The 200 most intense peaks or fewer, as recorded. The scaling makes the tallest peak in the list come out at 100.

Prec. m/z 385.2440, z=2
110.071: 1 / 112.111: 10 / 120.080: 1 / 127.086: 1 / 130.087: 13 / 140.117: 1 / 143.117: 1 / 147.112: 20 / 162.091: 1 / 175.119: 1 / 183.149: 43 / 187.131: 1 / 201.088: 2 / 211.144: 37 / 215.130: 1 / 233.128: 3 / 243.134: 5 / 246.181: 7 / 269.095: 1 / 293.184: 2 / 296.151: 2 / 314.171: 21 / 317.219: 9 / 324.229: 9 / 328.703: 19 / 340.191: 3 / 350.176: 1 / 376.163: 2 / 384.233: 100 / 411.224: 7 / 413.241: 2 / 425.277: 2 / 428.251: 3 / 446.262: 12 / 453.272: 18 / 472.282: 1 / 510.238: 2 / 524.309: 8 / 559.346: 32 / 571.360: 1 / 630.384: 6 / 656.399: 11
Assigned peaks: y1 +K (147.112); y2 +V (246.181); y3 +A (317.219); y4 +E (446.262); y5 +L (559.346); y6 +A (630.384); b2 +[Delta:H(2)C(2)]-LA (211.144); b3 +L (324.229); b4 +E (453.272); b5 +A (524.309); y1-NH3 (130.087); y4-H2O (428.251); a1 (112.111); a2 (183.149); a4 (425.277); internal-EA (201.088); internal-LE (243.134); internal-ALE (314.171); internal-LEAV (413.241)
Match: [Delta:H(2)C(2)]-LALEAVK 90%
Modifications: an acetaldehyde adduct on the N-terminus | Monoisotopic mass: 768.4745 Da | Precursor error: -1.4 ppm | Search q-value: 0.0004 | Order taken from the database: none

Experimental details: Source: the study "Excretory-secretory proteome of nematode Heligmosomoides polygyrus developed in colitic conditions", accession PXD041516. The sample analysed here came from Heligmosomoides polygyrus bakeri. Sample conditions: material: excretory-secretory products; time: L4 stage (6 days post infection). Digested with trypsin. Mass spectrometer: LTQ Orbitrap Elite.